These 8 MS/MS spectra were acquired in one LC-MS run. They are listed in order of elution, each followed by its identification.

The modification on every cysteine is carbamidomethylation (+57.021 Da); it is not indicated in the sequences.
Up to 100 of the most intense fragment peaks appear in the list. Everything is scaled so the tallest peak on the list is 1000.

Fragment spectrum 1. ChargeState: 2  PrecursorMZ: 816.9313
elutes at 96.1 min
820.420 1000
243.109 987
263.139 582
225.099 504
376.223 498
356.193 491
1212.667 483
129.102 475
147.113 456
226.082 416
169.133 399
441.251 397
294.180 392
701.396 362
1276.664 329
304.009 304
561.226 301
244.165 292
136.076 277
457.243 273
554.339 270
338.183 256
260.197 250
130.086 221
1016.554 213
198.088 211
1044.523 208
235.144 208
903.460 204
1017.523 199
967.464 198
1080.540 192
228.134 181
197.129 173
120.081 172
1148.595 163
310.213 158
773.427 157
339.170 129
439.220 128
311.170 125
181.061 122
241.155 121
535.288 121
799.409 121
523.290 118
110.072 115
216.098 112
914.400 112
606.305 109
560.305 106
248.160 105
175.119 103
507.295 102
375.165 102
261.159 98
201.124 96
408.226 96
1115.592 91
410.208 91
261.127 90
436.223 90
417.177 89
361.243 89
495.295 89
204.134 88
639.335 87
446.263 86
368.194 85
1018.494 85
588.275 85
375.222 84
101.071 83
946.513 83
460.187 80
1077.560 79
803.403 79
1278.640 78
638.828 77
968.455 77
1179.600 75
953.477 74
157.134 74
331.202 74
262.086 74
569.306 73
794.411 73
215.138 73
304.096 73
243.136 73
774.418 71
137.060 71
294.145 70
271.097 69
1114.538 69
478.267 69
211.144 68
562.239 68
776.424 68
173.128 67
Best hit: QNLPVLM[+15.9949]PYNADLK isolated at M+1
Confidence: 99%
Not ruled out: none
Mods: oxidation on M7
Formula: C73H118N18O22S
Monoisotopic mass: 1630.8389 Da
Intensity explained: 44%
Explained peaks:
y1: 147.11
y2: 260.20
y3: 375.22
y4: 446.26
y5: 560.31
y7: 820.42
y8: 967.46
y9: 1080.54
y10: 1179.60
y11: 1276.66
y11++: 638.83
b2: 243.11
b3: 356.19
y1-H2O: 129.10
y1-NH3: 130.09
y7-NH3: 803.40
y8-CH4SO: 903.46
y11-CH4SO: 1212.67
b2-H2O: 225.10
b2-NH3: 226.08
b3-H2O: 338.18
b3-NH3: 339.17
b4-NH3: 436.22
b5-NH3: 535.29
a1: 101.07
internal-LPV: 310.21
internal-PYN: 375.17
imm(Y): 136.08
y11++ 13C: 639.34

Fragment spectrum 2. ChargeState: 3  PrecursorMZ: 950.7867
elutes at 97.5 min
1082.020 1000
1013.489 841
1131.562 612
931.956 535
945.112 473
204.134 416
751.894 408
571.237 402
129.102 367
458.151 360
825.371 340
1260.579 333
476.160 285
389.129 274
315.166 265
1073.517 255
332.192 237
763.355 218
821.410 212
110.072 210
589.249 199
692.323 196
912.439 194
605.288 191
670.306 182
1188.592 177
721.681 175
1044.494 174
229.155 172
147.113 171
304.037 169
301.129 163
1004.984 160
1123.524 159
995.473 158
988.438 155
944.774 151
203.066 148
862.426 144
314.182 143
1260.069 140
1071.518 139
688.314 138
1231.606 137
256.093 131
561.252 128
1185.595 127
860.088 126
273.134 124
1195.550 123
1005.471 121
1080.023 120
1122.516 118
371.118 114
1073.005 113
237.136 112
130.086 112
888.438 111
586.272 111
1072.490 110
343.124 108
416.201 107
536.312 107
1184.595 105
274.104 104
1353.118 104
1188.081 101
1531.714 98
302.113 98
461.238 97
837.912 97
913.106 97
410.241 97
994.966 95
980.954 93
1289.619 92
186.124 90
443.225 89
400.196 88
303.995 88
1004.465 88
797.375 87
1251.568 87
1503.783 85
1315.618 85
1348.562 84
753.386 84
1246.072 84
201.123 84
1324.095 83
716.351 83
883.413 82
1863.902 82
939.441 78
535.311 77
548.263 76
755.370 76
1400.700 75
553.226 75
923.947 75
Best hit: N[+0.9840]SADSIVHYSTGDLLREEVASGSEQGK
Confidence: 99%
Not ruled out: none
Mods: deamidation on N1
Formula: C118H188N34O48
Monoisotopic mass: 2849.3315 Da
Intensity explained: 78%
Explained peaks:
y1: 147.11
y2: 204.13
y3: 332.19
y4: 461.24
y5: 548.26
y6: 605.29
y7: 692.32
y8: 763.36
y9: 862.43
y14++: 751.89
y16++: 837.91
y17++: 888.44
y18++: 931.96
y19++: 1013.49
y20++: 1082.02
y21++: 1131.56
y22++: 1188.08
y23++: 1231.61
y26+++: 912.44
b2: 203.07
b3: 274.10
b4: 389.13
b5: 476.16
b6: 589.25
b7: 688.31
b8: 825.37
b9: 988.44
b13: 1348.56
b18++: 994.97
b19++: 1044.49
b20++: 1080.02
b21++: 1123.52
b23++: 1195.55
b24++: 1260.07
b25++: 1324.10
y1-H2O: 129.10
y1-NH3: 130.09
y2-H2O: 186.12
y3-H2O: 314.18
y3-NH3: 315.17
y4-H2O: 443.23
y19-NH3++: 1004.98
y20-H2O++: 1073.01
y20-NH3++: 1073.52
b3-H2O: 256.09
b4-H2O: 371.12
b5-H2O: 458.15
b6-H2O: 571.24
b7-H2O: 670.31
b20-NH3++: 1071.52
b24-NH3++: 1251.57
a6: 561.25
a8: 797.38
p-H2O+++: 944.77
p-NH3+++: 945.11
internal-SI: 201.12
internal-VH: 237.14
internal-HY-CO: 273.13
internal-HY: 301.13
internal-VHY: 400.20
imm(H): 110.07
b18++ 13C: 995.47
y22++ 13C: 1188.59
b24++ 13C: 1260.58

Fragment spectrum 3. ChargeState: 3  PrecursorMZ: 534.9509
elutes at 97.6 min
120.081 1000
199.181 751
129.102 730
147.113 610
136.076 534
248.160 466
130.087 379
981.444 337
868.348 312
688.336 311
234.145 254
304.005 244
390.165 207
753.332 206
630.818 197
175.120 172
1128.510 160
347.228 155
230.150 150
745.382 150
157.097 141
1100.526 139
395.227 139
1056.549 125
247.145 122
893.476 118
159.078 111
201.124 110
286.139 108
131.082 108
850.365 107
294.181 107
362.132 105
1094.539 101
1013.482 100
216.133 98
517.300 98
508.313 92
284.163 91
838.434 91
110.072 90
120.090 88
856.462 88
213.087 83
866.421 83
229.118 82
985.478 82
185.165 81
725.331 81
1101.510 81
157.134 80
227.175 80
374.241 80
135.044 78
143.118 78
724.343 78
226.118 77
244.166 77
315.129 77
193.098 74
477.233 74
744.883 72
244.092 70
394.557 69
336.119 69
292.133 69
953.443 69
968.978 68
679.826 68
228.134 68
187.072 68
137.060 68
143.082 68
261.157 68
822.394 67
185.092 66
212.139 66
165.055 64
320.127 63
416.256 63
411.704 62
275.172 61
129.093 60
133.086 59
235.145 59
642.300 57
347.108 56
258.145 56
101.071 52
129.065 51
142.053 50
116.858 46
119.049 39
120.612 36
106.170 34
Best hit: ILDGFYNRDIFTK isolated at M+1
Confidence: 99%
Not ruled out: none
Mods: none
Formula: C75H112N18O21
Monoisotopic mass: 1600.8249 Da
Intensity explained: 48%
Explained peaks:
y1: 147.11
y2: 248.16
y3: 395.23
y4: 508.31
y7: 893.48
y8: 1056.55
y10++: 630.82
y11++: 688.34
y12++: 744.88
b2: 227.18
b9: 1094.54
y1-H2O: 129.10
y1-NH3: 130.09
y2-H2O: 230.15
y11-NH3++: 679.83
a2: 199.18
internal-LDG: 286.14
internal-DGF: 320.13
internal-DIFT: 477.23
imm(F): 120.08
imm(Y): 136.08
y12++ 13C: 745.38

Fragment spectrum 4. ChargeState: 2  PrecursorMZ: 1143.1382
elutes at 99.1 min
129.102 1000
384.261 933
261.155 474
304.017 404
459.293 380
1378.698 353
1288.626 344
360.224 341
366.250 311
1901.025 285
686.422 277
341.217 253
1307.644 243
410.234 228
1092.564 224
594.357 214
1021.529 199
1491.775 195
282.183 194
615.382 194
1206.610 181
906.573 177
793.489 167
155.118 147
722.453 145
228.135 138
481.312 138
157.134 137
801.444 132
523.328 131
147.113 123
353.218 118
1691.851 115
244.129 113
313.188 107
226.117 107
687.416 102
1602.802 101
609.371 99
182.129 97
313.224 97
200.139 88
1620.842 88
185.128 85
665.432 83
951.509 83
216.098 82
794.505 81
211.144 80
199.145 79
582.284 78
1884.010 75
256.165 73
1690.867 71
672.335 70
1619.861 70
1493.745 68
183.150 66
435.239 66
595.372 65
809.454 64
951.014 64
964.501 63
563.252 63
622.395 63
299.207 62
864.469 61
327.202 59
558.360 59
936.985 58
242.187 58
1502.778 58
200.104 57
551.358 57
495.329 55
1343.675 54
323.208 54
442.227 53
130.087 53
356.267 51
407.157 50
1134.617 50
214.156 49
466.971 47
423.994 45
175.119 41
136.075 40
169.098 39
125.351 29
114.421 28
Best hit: AIKAPLAQIATNAGYDAGVVVNK isolated at M+1
Confidence: 99%
Not ruled out: none
Mods: none
Formula: C102H170N28O31
Monoisotopic mass: 2283.2587 Da
Intensity explained: 71%
Explained peaks:
y1: 147.11
y2: 261.16
y3: 360.22
y4: 459.29
y5: 558.36
y6: 615.38
y7: 686.42
y8: 801.44
y9: 964.50
y10: 1021.53
y11: 1092.56
y12: 1206.61
y13: 1307.64
y14: 1378.70
y15: 1491.78
y16: 1619.86
y17: 1690.87
y19: 1901.03
y19++: 951.01
b2: 185.13
b3: 313.22
b4: 384.26
b5: 481.31
b7: 665.43
b8: 793.49
b9: 906.57
y1-H2O: 129.10
y1-NH3: 130.09
y2-NH3: 244.13
y16-NH3: 1602.80
y19-NH3: 1884.01
b4-H2O: 366.25
a2: 157.13
a4: 356.27
internal-AP: 169.10
internal-PL-CO: 183.15
internal-VV: 199.15
internal-AQ: 200.10
internal-KA: 200.14
internal-PL: 211.14
internal-TN: 216.10
internal-AGV: 228.14
internal-IK: 242.19
internal-GVV: 256.17
internal-APL: 282.18
internal-LAQ: 313.19
internal-AGVV: 327.20
internal-APLA: 353.22
internal-AGYD: 407.16
internal-PLAQIA: 594.36
imm(Y): 136.08
y19++ 13C: 951.51

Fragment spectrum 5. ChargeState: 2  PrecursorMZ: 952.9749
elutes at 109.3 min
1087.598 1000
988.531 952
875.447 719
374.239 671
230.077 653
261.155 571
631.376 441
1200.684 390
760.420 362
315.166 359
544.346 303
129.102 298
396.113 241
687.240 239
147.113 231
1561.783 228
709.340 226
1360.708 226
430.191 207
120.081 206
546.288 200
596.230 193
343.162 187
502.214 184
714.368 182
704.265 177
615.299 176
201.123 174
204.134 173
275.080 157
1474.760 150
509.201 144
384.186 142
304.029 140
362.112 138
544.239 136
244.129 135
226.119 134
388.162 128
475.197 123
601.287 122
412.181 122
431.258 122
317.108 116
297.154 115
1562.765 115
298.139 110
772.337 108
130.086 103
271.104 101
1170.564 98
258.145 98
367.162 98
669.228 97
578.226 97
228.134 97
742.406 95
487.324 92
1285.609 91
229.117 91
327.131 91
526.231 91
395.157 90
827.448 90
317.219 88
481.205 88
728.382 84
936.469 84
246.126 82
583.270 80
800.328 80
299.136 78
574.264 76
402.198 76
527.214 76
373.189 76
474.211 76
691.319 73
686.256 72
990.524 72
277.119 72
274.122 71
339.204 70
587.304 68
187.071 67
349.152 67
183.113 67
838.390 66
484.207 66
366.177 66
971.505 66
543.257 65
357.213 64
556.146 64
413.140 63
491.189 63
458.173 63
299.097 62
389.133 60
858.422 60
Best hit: GGDLSNCIVLDESGILNK isolated at M+1
Confidence: 99%
Not ruled out: none
Mods: only the fixed ones
Formula: C79H134N22O30S
Monoisotopic mass: 1902.9357 Da
Intensity explained: 66%
Explained peaks:
y1: 147.11
y2: 261.16
y3: 374.24
y4: 487.32
y5: 544.35
y6: 631.38
y7: 760.42
y8: 875.45
y9: 988.53
y10: 1087.60
y11: 1200.68
y12: 1360.71
y13: 1474.76
y14: 1561.78
b3: 230.08
b4: 343.16
b5: 430.19
b6: 544.24
b7: 704.27
y1-H2O: 129.10
y1-NH3: 130.09
y2-NH3: 244.13
y3-NH3: 357.21
y7-H2O: 742.41
y8-NH3: 858.42
y9-NH3: 971.51
b5-H2O: 412.18
b6-H2O: 526.23
b6-NH3: 527.21
b7-H2O: 686.26
b7-NH3: 687.24
b8-NH3: 800.33
a4: 315.17
a5: 402.20
internal-LS-H2O: 183.11
internal-LS: 201.12
internal-LN: 228.13
internal-DL: 229.12
internal-CI-CO: 246.13
internal-SGI: 258.15
internal-CI: 274.12
internal-NC: 275.08
internal-SNC: 362.11
internal-CIV: 373.19
internal-NCI: 388.16
internal-DESG: 389.13
internal-LSNC: 475.20

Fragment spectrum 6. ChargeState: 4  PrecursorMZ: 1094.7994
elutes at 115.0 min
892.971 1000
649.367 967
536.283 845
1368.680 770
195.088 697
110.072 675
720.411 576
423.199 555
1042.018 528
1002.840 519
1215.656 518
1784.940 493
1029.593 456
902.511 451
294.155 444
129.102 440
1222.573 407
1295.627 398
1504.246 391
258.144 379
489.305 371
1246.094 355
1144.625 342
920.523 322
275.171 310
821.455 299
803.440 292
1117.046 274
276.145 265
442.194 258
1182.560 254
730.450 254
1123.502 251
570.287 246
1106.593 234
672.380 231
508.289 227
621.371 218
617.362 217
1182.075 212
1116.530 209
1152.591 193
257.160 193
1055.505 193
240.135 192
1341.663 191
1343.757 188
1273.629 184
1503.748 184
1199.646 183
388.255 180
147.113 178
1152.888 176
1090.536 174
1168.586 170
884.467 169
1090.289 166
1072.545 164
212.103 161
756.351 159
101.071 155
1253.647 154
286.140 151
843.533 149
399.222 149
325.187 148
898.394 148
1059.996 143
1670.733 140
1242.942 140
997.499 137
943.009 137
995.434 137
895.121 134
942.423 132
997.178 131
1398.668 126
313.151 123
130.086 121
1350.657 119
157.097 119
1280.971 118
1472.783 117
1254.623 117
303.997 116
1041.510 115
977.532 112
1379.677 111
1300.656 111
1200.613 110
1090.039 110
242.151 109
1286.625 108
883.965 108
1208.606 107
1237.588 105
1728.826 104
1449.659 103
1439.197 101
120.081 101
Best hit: HGVELIATVGEFDPNLHECLMQVPSQEKADGEILQTLQK isolated at M+2
Confidence: 98%
Not ruled out: none
Mods: only the fixed ones
Formula: C190H305N51O63S2
Monoisotopic mass: 4373.1672 Da
Intensity explained: 77%
Explained peaks:
y1: 147.11
y2: 275.17
y3: 388.26
y4: 489.31
y5: 617.36
y6: 730.45
y7: 843.53
y9: 1029.59
y10: 1144.63
y11: 1215.66
y12: 1343.76
y12++: 672.38
y13: 1472.78
y16: 1784.94
y16++: 892.97
y21++: 1208.61
y23++: 1341.66
y26++: 1503.75
y26+++: 1002.84
b2: 195.09
b3: 294.16
b4: 423.20
b4++: 212.10
b5: 536.28
b6: 649.37
b6++: 325.19
b7: 720.41
b8: 821.46
b9: 920.52
b10: 977.53
b11: 1106.59
b12: 1253.65
b13: 1368.68
b19++: 1060.00
b20++: 1116.53
b21++: 1182.08
b22++: 1246.09
b23++: 1295.63
y1-H2O: 129.10
y1-NH3: 130.09
y2-H2O: 257.16
y2-NH3: 258.14
y16-H2O++: 883.97
y16-NH3++: 884.47
b3-H2O: 276.15
b8-H2O: 803.44
b9-H2O: 902.51
b13-H2O: 1350.66
b22-NH3++: 1237.59
b23-H2O++: 1286.63
a5: 508.29
a6: 621.37
p-NH3++++: 1090.04
internal-GV: 157.10
internal-LQ: 242.15
internal-GVE: 286.14
internal-PSQ: 313.15
internal-GVEL: 399.22
internal-PSQE: 442.19
internal-PSQEK: 570.29
imm(Q): 101.07
imm(H): 110.07
imm(F): 120.08
p-NH3++++ 13C: 1090.29
p-NH3++++ 13C2: 1090.54
y26++ 13C: 1504.25

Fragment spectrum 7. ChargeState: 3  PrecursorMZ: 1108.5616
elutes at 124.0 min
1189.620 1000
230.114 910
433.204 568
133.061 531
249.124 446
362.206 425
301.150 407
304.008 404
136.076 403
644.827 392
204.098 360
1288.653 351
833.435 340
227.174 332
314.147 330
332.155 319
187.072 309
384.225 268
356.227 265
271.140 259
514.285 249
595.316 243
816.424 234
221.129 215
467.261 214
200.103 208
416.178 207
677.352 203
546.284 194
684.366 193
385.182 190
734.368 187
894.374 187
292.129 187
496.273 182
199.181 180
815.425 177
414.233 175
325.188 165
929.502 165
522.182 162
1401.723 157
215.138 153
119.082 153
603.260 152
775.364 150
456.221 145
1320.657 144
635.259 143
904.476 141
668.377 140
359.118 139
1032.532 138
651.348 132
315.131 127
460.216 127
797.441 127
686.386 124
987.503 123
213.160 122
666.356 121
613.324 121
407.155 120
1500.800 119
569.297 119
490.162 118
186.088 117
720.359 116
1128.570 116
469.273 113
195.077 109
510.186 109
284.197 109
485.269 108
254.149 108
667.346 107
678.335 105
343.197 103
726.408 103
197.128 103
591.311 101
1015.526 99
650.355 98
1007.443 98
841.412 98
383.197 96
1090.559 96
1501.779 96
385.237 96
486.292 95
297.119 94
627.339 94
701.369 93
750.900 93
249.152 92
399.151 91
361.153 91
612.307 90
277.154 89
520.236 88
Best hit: LLESAYGVAQGQALVLYQDDCVLGGGVITQAN isolated at M+1
Confidence: 99%
Not ruled out: none
Mods: only the fixed ones
Formula: C145H232N38O49S
Monoisotopic mass: 3321.6551 Da
Intensity explained: 47%
Explained peaks:
y1: 133.06
y2: 204.10
y3: 332.16
y4: 433.20
y5: 546.28
y9: 816.42
y10: 929.50
b2: 227.17
b5: 514.29
b6: 677.35
b7: 734.37
b8: 833.44
b9: 904.48
b10: 1032.53
b13: 1288.65
b14: 1401.72
b15: 1500.80
y2-H2O: 186.09
y2-NH3: 187.07
y3-H2O: 314.15
y3-NH3: 315.13
y4-NH3: 416.18
y6-H2O: 627.34
y7-H2O: 684.37
b5-H2O: 496.27
b8-H2O: 815.43
a2: 199.18
a5: 486.29
internal-GGGV: 271.14
internal-ALV: 284.20
internal-AYG: 292.13
internal-TQA: 301.15
internal-ITQ-H2O: 325.19
internal-ITQ: 343.20
internal-QDD: 359.12
internal-AQGQ: 385.18
internal-YQD: 407.16
internal-ITQA: 414.23
internal-DDCV: 490.16
internal-LYQD: 520.24
internal-YQDD: 522.18
imm(Y): 136.08

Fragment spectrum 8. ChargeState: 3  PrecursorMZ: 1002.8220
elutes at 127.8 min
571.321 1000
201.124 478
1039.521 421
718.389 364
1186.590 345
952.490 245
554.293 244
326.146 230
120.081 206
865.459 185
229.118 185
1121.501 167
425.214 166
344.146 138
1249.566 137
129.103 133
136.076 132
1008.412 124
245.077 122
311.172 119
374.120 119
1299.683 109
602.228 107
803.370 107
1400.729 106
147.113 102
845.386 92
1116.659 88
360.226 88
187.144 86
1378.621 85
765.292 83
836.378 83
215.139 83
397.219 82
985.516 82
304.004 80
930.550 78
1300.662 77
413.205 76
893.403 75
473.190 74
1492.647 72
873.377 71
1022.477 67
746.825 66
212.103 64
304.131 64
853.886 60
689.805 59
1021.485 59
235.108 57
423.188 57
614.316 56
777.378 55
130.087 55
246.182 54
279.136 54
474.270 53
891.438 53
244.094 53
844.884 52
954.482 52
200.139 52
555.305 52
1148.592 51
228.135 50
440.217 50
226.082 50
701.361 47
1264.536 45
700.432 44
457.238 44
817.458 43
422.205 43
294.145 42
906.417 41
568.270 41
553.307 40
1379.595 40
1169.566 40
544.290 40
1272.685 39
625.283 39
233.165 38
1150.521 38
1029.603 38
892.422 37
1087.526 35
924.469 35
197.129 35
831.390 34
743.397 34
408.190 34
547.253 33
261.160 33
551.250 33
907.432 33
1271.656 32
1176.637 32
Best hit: DIDEEYKDLQENLTLFSSFFPNNVK isolated at M+1
Confidence: 99%
Not ruled out: none
Mods: none
Formula: C136H201N31O46
Monoisotopic mass: 3004.4342 Da
Intensity explained: 74%
Explained peaks:
y1: 147.11
y2: 246.18
y3: 360.23
y4: 474.27
y5: 571.32
y6: 718.39
y7: 865.46
y8: 952.49
y9: 1039.52
y10: 1186.59
y11: 1299.68
y12: 1400.73
b2: 229.12
b3: 344.15
b4: 473.19
b5: 602.23
b6: 765.29
b8: 1008.41
b9: 1121.50
b10: 1249.57
b10++: 625.28
b11++: 689.81
b12: 1492.65
b12++: 746.83
b13++: 803.37
b14++: 853.89
y1-H2O: 129.10
y1-NH3: 130.09
y4-NH3: 457.24
y5-NH3: 554.29
y6-NH3: 701.36
y10-NH3: 1169.57
b14-H2O++: 844.88
b14-NH3++: 845.39
a2: 201.12
internal-LT-CO: 187.14
internal-LT-H2O: 197.13
internal-NL-CO: 200.14
internal-PN: 212.10
internal-LT: 215.14
internal-EN-H2O: 226.08
internal-NL: 228.14
internal-LF-CO: 233.17
internal-FS: 235.11
internal-EN: 244.09
internal-DE: 245.08
internal-LF: 261.16
internal-PNN: 326.15
internal-DEE: 374.12
internal-PNNV: 425.21
imm(F): 120.08
imm(Y): 136.08

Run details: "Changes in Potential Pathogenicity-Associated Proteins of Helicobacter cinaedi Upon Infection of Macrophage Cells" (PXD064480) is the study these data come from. The sample under study is from Helicobacter cinaedi CCUG 18818 = ATCC BAA-847. Protease used: trypsin. Analysis was carried out on Q Exactive HF.